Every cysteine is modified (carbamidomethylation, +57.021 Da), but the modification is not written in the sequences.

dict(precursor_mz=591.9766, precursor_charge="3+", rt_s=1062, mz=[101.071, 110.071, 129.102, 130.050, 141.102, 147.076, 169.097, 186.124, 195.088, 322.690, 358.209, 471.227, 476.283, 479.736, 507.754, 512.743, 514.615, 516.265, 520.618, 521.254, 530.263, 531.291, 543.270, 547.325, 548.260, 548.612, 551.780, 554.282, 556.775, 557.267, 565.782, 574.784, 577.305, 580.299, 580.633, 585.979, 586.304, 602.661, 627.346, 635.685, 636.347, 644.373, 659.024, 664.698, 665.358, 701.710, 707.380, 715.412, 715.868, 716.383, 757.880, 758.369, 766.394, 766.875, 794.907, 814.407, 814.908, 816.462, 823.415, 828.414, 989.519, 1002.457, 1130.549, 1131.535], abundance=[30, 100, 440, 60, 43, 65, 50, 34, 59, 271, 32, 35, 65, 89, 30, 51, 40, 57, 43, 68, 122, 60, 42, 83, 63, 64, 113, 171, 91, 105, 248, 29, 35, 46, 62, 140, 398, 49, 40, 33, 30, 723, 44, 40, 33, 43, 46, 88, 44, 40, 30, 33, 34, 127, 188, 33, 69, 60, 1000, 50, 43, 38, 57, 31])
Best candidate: KGGTSREGGQTAPASTRL
ID confidence: high, 99%
Close rivals: n/a
Chemical formula: C71H124N26O27
Precursor error: -2.8 ppm
Intensity explained: 64%
Backbone bonds with an ion: 9 of 17
Source protein: Gelsolin (GSN, P06396)
Position in protein: 548-565
Measured neutral mass: 1772.908 Da
Annotation: 101.071 is imm(Q), 169.097 is b2-NH3, 186.124 is b2, 322.690 is y6^2+, 358.209 is y7^2+, 471.227 is b10-NH3^2+, 476.283 is y4, 479.736 is b10^2+, 521.254 is b11-H2O^2+, 530.263 is b11^2+, 547.325 is y5, 556.775 is b12-H2O^2+, 557.267 is b12-NH3^2+, 565.782 is b12^2+, 585.979 is prec-H2O^3+, 586.304 is prec-NH3^3+, 627.346 is y6-NH3, 644.373 is y6, 715.412 is y7, 715.868 is y14^2+, 757.880 is y15-NH3^2+, 766.394 is y15^2+, 794.907 is y16^2+, 814.407 is y17-H2O^2+, 814.908 is y17-NH3^2+, 816.462 is y8, 823.415 is y17^2+, 1130.549 is b12

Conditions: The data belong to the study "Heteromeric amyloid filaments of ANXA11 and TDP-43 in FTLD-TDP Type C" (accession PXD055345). Taxon: Homo sapiens. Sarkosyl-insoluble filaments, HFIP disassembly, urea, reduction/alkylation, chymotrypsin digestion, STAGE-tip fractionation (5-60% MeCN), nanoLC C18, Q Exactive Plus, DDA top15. Experimental condition: material: prefrontal cortex, sarkosyl-insoluble filament extract; clinical group: FTLD-TDP type C; extract: sarkosyl-insoluble, chymotrypsin digest; fraction: 2. Proteolytic enzyme: chymotrypsin. Spectra from Q Exactive Plus, fragmentation method HCD.